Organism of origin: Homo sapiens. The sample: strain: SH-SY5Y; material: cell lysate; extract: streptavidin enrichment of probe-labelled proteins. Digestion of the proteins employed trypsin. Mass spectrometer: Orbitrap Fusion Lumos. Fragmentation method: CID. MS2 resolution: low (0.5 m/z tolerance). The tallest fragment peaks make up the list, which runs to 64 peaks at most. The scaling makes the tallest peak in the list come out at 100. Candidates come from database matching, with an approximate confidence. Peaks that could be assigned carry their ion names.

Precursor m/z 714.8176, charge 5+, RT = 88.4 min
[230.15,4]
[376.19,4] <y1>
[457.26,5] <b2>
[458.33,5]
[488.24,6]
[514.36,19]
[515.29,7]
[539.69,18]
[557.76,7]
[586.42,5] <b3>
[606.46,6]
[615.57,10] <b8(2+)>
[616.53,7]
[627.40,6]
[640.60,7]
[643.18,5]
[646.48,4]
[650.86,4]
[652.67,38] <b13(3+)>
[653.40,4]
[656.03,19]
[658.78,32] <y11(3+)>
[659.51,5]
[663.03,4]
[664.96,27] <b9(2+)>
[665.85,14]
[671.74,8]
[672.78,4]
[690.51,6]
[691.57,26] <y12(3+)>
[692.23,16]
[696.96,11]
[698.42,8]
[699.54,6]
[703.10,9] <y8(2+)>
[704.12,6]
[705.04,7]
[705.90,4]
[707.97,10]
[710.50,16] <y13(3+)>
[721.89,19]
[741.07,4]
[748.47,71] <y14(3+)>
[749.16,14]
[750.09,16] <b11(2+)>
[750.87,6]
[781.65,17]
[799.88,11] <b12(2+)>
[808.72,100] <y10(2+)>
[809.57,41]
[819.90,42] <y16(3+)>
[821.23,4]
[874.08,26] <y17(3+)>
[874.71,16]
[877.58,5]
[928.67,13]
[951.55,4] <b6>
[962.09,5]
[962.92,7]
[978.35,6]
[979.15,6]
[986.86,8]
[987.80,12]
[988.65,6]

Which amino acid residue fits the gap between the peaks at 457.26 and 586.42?
The spacing of 129.16 matches glutamate (E), whose residue mass is 129.04.

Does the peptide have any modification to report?
The answer is yes: a TMT 6/10/11-plex tag on K2, a TMT 6/10/11-plex tag on K13, a TMT 6/10/11-plex tag on K22 and a TMT 6/10/11-plex tag on K23.

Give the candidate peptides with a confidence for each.
- VK[+229.1629]ETTYYDVLGVK[+229.1629]PNATQEELK[+229.1629]K[+229.1629], 99%